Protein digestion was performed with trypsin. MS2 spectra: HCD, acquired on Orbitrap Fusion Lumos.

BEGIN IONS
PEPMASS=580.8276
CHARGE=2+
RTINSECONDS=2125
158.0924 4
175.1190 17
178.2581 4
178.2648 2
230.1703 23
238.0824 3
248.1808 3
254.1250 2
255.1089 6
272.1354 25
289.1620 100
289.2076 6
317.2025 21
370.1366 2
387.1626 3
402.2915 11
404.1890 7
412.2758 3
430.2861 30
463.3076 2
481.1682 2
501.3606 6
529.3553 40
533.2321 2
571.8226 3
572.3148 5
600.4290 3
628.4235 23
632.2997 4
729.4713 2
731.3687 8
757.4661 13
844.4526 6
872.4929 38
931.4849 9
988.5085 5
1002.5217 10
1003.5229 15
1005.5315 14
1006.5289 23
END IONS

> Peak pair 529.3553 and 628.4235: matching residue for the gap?
The match is valine (V): gap 99.0682, residue mass 99.0684.

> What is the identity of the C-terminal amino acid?
R (arginine).

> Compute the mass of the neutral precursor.
Computed: 1159.641 Da. Method: (m/z − 1.00728) × 2.

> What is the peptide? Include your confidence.
(tmt)-SIVVEDNR, 0.99

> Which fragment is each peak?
[(158.0924, "y_1-NH3"), (175.1190, "y_1"), (230.1703, "intact tag"), (272.1354, "y_2-NH3"), (289.1620, "y_2"), (289.2076, "a_1"), (317.2025, "b_1"), (387.1626, "y_3-NH3"), (402.2915, "a_2"), (404.1890, "y_3"), (412.2758, "b_2-H2O"), (430.2861, "b_2"), (501.3606, "a_3"), (529.3553, "b_3"), (533.2321, "y_4"), (571.8226, "precursor-H2O++"), (572.3148, "precursor-NH3++"), (600.4290, "a_4"), (628.4235, "b_4"), (632.2997, "y_5"), (729.4713, "a_5"), (731.3687, "y_6"), (757.4661, "b_5"), (844.4526, "y_7"), (872.4929, "b_6")]

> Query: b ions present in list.
b1, b2, b3, b4, b5 and b6.